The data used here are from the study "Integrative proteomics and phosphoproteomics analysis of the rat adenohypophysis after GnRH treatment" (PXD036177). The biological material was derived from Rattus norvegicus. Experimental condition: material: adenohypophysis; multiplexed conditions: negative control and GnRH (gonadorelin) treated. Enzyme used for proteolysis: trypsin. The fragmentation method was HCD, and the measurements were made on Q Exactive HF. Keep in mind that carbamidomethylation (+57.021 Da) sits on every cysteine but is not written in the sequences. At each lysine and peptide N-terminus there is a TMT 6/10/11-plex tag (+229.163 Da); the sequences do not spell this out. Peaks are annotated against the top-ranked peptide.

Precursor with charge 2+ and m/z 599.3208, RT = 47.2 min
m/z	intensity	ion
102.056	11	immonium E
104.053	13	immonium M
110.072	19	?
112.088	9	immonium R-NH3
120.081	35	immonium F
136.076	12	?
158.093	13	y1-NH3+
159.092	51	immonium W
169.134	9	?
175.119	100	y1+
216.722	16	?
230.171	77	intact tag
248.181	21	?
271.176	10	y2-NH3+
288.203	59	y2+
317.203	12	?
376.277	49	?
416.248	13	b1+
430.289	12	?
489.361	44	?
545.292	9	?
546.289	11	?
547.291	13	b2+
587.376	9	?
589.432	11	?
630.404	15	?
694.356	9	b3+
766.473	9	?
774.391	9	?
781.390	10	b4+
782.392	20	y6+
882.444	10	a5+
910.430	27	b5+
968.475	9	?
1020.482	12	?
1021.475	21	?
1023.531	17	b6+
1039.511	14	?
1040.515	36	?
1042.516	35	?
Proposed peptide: WMFSEIR, probability 99%
Monoisotopic mass: 1196.6215 Da
Precursor error: +4.6 ppm
Intensity explained: 56%
Measured neutral mass: 1196.627 Da
Order taken from the database: none